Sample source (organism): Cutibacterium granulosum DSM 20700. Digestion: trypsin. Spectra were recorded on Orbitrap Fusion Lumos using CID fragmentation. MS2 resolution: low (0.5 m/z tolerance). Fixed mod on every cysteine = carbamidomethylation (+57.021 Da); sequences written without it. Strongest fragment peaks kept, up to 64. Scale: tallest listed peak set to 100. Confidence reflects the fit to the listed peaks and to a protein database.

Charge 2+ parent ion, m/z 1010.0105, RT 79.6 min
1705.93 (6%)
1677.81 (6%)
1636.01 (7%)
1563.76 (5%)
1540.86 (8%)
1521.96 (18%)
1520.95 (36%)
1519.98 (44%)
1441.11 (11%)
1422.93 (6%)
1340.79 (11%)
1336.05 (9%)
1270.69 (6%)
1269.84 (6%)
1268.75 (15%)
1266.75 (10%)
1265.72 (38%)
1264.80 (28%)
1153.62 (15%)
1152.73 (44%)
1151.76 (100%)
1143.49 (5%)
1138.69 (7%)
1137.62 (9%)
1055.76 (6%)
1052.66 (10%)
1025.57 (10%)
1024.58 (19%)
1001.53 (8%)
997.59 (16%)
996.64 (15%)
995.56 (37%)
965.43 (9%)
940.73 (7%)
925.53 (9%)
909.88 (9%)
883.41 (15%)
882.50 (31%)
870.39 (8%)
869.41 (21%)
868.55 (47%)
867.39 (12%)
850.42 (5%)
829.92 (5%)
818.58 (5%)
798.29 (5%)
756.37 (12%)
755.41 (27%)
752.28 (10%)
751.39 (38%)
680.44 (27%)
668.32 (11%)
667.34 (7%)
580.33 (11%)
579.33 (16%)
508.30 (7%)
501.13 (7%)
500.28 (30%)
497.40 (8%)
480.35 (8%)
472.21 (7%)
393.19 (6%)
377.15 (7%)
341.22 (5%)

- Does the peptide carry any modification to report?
  Modifications to report: none.

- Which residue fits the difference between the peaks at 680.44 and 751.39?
  The distance between the peaks is 70.95, which fits the residue mass of alanine (A), 71.04.

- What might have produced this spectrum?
  ALEADPSAIGVLMATAMMAR [0.99]

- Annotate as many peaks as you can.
  y3: 377.15
a5: 472.21
b5: 500.28
b5 iso1: 501.13
y4: 508.30
y5 or b6-H2O: 579.33
b7-NH3: 667.34
y13++: 668.32
y6: 680.44
y7: 751.39
y7 iso1: 752.28
b8: 755.41
b8 iso1: 756.37
b9-H2O: 850.42
b9: 868.55
b9 iso1: 869.41
y8: 882.50
y8 iso1: 883.41
b10: 925.53
y9: 995.56
y9 iso1: 996.64
b11: 1024.58
b11 iso1: 1025.57
b12: 1137.62
b12 iso1: 1138.69
y11: 1151.76
y11 iso1: 1152.73
y12: 1264.80
b13: 1268.75
b13 iso1: 1269.84
y15: 1519.98
y15 iso1: 1520.95
y17: 1705.93

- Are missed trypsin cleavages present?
  Zero.

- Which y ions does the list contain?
  y3, y4, y6, y7, y8, y9, y11, y12, y13, y15 and y17.

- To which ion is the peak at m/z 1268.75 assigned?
  The peak at m/z 1268.75 is the ion b13, which here means the first 13 residues (ALEADPSAIGVLM), charge 1+.